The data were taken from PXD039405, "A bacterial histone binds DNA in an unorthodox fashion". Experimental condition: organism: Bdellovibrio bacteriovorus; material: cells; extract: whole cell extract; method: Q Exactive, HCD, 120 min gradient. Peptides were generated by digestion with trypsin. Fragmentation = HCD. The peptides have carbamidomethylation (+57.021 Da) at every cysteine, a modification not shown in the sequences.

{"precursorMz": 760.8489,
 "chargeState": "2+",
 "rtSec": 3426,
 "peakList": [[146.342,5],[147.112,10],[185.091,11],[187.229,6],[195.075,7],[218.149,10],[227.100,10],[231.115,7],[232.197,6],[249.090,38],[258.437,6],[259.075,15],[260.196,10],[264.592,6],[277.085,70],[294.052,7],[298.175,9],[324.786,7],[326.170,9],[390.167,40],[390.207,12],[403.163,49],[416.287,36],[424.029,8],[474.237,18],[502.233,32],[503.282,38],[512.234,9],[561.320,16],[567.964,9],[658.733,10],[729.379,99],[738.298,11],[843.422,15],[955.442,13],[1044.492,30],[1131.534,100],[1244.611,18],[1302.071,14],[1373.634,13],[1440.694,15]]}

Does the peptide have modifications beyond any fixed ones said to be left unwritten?
Yes: oxidation on M1.

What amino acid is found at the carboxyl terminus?
Lysine, symbol K.

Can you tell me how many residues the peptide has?
Residues: 14.

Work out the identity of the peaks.
y1 +K 147.112
y2 +A 218.149
y5 +LGD 503.282
y7 +PE 729.379
y8 +N 843.422
y10 +SN 1044.492
y11 +S 1131.534
y12 +I 1244.611
y13 +E 1373.634
b2 +M(ox)E 277.085
b3 +I 390.167
b2-H2O 259.075
b3-CH4SO 326.170
a2 249.090
int. PE 227.100
int. PELGD 512.234

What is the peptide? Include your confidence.
M(ox)EISSNNPELGDAK
How sure: secure
Could also be: none found

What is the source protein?
Beta sliding clamp (AZI87_07050, A0A161PEX5, Bdellovibrio bacteriovorus), residues 292 to 305 (other genes whose proteins hold it: 3).

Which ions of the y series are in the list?
y1, y2, y5, y7, y8, y10, y11, y12 and y13.

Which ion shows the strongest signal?
Assignment for m/z 1131.534: y11, i.e. the last 11 residues (SSNNPELGDAK), charge 1+.

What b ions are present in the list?
b2 and b3.